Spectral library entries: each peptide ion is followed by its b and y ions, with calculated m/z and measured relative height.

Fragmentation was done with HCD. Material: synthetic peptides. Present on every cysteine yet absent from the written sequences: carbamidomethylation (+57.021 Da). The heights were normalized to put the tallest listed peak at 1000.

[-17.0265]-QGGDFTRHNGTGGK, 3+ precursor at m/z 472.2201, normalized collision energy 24
(147.113; 170) y1+
(169.061; 100) b2+
(261.156; 80) y3+
(335.667; 140) y7++
(341.109; 360) b4+
(362.203; 60) y4+
(413.718; 350) y8++
(419.225; 280) y5+
(441.696; 380) b8++
(464.241; 1000) y9++
(488.178; 80) b5+
(498.718; 430) b9++
(527.228; 110) b10++
(533.268; 390) y6+
(537.776; 830) y10++
(577.752; 80) b11++
(595.289; 60) y11++
(606.263; 120) b12++
(623.800; 110) y12++
(634.774; 880) b13++
(670.327; 90) y7+
(745.326; 100) b7+
(882.385; 60) b8+

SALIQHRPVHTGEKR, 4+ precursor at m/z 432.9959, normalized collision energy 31
(159.076; 340) b2+
(175.119; 210) y1+
(272.160; 90) b3+
(295.666; 90) y5++
(303.214; 280) y2+
(364.196; 60) y6++
(385.245; 10) b4+
(403.735; 20) b7++
(406.227; 130) y10+++
(432.257; 20) y3+
(433.242; 20) b12+++
(448.913; 270) y11+++
(462.257; 70) y8++
(486.608; 790) y12+++
(489.278; 150) y4+
(524.302; 990) y13+++
(540.307; 160) y9++
(547.981; 260) y14+++
(570.325; 40) b10++
(590.326; 260) y5+
(608.837; 680) y10++
(672.866; 1000) y11++
(727.385; 60) y6+
(729.408; 300) y12++
(923.506; 80) y8+

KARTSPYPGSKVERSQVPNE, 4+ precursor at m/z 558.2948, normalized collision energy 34
(148.060; 460) y1+
(262.103; 150) y2+
(272.664; 20) b5++
(321.190; 190) b6++
(359.156; 510) y3+
(402.722; 440) b7++
(451.248; 110) b8++
(476.248; 40) y13+++
(479.759; 60) b9++
(519.955; 20) b14+++
(523.275; 60) b10++
(544.320; 70) b5+
(548.965; 60) b15+++
(587.322; 130) b11++
(591.652; 1000) b16+++
(624.674; 800) b17+++
(636.857; 50) b12++
(657.025; 70) b18+++
(695.040; 170) b19+++
(713.868; 160) y13++
(779.428; 20) b14++
(804.436; 430) b7+
(822.944; 20) b15++
(886.974; 390) b16++
(936.508; 150) b17++
(958.510; 50) b9+

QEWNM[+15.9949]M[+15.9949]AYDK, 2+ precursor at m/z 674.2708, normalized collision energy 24
(147.113; 270) y1+
(258.108; 490) b2+
(262.140; 660) y2+
(425.203; 500) y3+
(444.188; 110) b3+
(452.681; 200) y7++
(496.240; 300) y4+
(545.720; 1000) y8++
(558.231; 20) b4+
(610.242; 80) y9++
(643.276; 420) y5+
(705.266; 20) b5+
(790.311; 430) y6+
(852.302; 20) b6+
(904.354; 770) y7+
(923.339; 60) b7+
(1086.402; 20) b8+
(1090.433; 770) y8+
(1201.429; 60) b9+
(1219.476; 80) y9+

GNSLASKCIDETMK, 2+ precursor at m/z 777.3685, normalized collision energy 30
(147.113; 290) y1+
(278.153; 210) y2+
(379.201; 250) y3+
(508.244; 240) y4+
(512.744; 40) y8++
(556.260; 70) y9++
(591.778; 100) y10++
(623.271; 450) y5+
(648.320; 60) y11++
(658.352; 60) b7+
(736.355; 310) y6+
(748.858; 110) y13++
(818.383; 60) b8+
(896.385; 1000) y7+
(1111.512; 60) y9+
(1276.584; 50) b12+

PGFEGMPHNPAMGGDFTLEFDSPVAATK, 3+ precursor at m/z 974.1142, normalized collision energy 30
(147.113; 200) y1+
(155.081; 430) b2+
(248.160; 280) y2+
(302.150; 310) b3+
(319.198; 350) y3+
(390.235; 500) y4+
(427.187; 80) b8++
(431.193; 400) b4+
(484.208; 500) b9++
(488.214; 210) b5+
(532.735; 60) b10++
(568.253; 440) b11++
(586.356; 660) y6+
(619.254; 380) b6+
(633.773; 100) b12++
(673.388; 740) y7+
(748.308; 630) b15++
(788.415; 550) y8+
(853.366; 340) b8+
(872.366; 100) b17++
(935.483; 1000) y9+
(967.409; 630) b9+
(977.467; 70) y19++
(1064.526; 950) y10+
(1135.499; 170) b11+
(1177.610; 390) y11+
(1266.539; 100) b12+
(1278.658; 240) y12+
(1425.726; 200) y13+

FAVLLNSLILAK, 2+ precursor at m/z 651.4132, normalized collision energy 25
(147.113; 60) y1+
(218.150; 100) y2+
(219.113; 680) b2+
(318.181; 620) b3+
(331.234; 150) y3+
(431.265; 240) b4+
(436.284; 20) y8++
(444.318; 80) y4+
(492.826; 40) y9++
(542.360; 210) y10++
(544.349; 110) b5+
(557.402; 40) y5+
(577.879; 10) y11++
(644.434; 140) y6+
(658.392; 10) b6+
(745.424; 10) b7+
(758.477; 680) y7+
(858.508; 30) b8+
(871.561; 1000) y8+
(971.592; 30) b9+
(984.645; 900) y9+
(1083.714; 400) y10+
(1154.751; 60) y11+
(1155.714; 20) b11+

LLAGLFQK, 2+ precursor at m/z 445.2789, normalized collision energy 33
(147.113; 220) y1+
(227.175; 270) b2+
(275.171; 190) y2+
(355.234; 30) b4+
(422.240; 270) y3+
(535.324; 70) y4+
(592.345; 260) y5+
(663.382; 1000) y6+
(776.466; 260) y7+

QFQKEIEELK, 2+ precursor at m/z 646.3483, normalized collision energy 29
(147.113; 450) y1+
(276.134; 440) b2+
(404.193; 140) b3+
(508.785; 150) y8++
(573.295; 120) b9++
(582.319; 180) y9++
(888.504; 1000) y7+
(1016.562; 860) y8+
(1145.584; 50) b9+
(1163.631; 180) y9+

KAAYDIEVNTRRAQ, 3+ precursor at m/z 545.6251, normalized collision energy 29
(147.076; 20) y1+
(200.139; 30) b2+
(271.176; 20) b3+
(422.741; 80) y7++
(487.262; 20) y8++
(543.804; 180) y9++
(549.267; 30) b5+
(601.318; 120) y10++
(682.849; 200) y11++
(718.368; 720) y12++
(753.887; 1000) y13++
(791.393; 20) b7+

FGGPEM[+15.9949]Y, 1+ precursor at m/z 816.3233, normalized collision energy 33
(182.081; 80) y1+
(205.097; 60) b2+
(262.119; 160) b3+
(329.117; 1000) y2+
(359.171; 70) b4+
(458.159; 80) y3+
(488.214; 250) b5+
(555.212; 970) y4+
(612.233; 540) y5+
(635.249; 100) b6+
(669.255; 150) y6+

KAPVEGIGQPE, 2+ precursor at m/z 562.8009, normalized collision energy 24
(148.060; 20) y1+
(200.139; 20) b2+
(245.113; 1000) y2+
(396.261; 20) b4+
(430.193; 10) y4+
(440.748; 20) b9++
(489.274; 20) b10++
(525.303; 20) b5+
(600.299; 10) y6+
(695.409; 80) b7+
(729.341; 10) y7+
(752.430; 20) b8+
(880.489; 600) b9+
(925.463; 20) y9+